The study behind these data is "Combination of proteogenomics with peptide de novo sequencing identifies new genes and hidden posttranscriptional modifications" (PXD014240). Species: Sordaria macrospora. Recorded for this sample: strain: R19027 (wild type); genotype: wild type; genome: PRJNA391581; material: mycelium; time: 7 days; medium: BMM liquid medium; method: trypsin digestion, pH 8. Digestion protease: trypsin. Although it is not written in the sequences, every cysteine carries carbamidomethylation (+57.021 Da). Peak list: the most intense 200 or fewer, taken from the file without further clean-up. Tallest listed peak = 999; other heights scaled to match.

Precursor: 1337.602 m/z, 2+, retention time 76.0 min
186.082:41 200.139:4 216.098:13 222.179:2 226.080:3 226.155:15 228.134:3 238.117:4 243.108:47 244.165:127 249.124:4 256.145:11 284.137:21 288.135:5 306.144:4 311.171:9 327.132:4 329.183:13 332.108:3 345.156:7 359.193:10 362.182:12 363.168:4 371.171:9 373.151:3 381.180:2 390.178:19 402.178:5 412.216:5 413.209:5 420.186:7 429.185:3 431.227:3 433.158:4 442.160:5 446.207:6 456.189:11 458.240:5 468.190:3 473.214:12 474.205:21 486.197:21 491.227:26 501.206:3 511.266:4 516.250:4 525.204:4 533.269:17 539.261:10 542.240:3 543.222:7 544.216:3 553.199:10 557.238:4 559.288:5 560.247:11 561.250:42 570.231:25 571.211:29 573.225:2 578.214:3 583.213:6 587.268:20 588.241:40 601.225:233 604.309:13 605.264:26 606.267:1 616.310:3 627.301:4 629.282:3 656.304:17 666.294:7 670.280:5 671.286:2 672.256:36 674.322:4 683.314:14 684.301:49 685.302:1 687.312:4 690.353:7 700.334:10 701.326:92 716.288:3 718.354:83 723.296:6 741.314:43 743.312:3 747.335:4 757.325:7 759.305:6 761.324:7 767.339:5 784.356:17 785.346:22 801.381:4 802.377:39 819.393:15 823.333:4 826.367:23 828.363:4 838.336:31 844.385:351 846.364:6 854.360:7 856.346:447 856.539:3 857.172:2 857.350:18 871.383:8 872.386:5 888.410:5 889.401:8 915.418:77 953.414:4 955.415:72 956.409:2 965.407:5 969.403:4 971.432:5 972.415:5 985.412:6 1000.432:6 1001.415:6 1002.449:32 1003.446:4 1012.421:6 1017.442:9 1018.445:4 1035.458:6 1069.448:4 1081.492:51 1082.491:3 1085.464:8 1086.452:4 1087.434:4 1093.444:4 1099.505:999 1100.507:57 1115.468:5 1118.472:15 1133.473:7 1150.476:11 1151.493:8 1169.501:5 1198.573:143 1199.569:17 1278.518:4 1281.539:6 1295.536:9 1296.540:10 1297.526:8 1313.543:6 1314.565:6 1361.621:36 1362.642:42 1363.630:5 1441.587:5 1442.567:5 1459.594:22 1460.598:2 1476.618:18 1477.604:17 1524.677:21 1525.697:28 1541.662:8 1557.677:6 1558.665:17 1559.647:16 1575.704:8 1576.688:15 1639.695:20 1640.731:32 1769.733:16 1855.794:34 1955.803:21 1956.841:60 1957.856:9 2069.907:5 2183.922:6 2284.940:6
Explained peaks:
ion	m/z
y2 +PK	244.165
y3 +D	359.193
y5 +SD	561.250
y6 +W	747.335
y7 +P	844.385
y8 +A	915.418
y9 +S	1002.449
y10 +P	1099.505
y11 +V	1198.573
y12 +Y	1361.621
y13 +Y	1524.677
y14 +D	1639.695
y16 +SE	1855.794
y17 +T	1956.841
y18 +I	2069.907
b3 +NAG	243.108
b4 +F	390.178
b5 +T	491.227
b6 +N	605.264
b7 +I	718.354
b8 +T	819.393
b10 +SE	1035.458
b11 +D	1150.476
b12 +Y	1313.543
b13 +Y	1476.618
b14 +V	1575.704
y2-H2O	226.155
y5-NH3	544.216
y7-H2O	826.367
y9-NH3	985.412
y10-H2O	1081.492
b3-NH3	226.080
b4-NH3	373.151
b5-H2O	473.214
b5-NH3	474.205
b6-H2O	587.268
b6-NH3	588.241
b7-H2O	700.334
b7-NH3	701.326
b8-H2O	801.381
b8-NH3	802.377
b9-H2O	888.410
b9-NH3	889.401
b10-H2O	1017.442
b11-NH3	1133.473
b12-H2O	1295.536
b12-NH3	1296.540
b13-NH3	1459.594
b14-H2O	1557.677
b14-NH3	1558.665
b20-NH3	2183.922
a4	362.182
a7	690.353
int(NI-CO)	200.139
int(TN)	216.098
int(NI)	228.134
int(FT)	249.124
int(PW-CO)	256.145
int(PW)	284.137
int(GFT-H2O)	288.135
int(GFT)	306.144
int(TNI-H2O)	311.171
int(YY)	327.132
int(TNI)	329.183
int(SED)	332.108
int(FTN-H2O)	345.156
int(FTN)	363.168
int(PWS)	371.171
int(GFTN)	420.186
int(TSED)	433.158
int(DYY)	442.160
int(PWSD)	486.197
int(PSAPW)	539.261
int(PWSDD)	601.225
b6+i	606.267
y9+i	1003.446
b10-H2O+i	1018.445
y10-H2O+i	1082.491
y10+i	1100.507
y11+i	1199.569
b13-NH3+i	1460.598
y17+i	1957.856
Sequence: NAGFTNITSEDYYVPSAPWSDDPK - 0.99
PTMs: none
Backbone bonds with an ion: 18 of 23
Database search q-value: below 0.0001
Protein: Methyltransferase (SMACR_09737, A0A8S8ZEK7)
Position in protein: 304-327
Observed mass: 2673.189 Da
Order taken from the database: N1-G3, S9-E10, S20-D21, P23-K24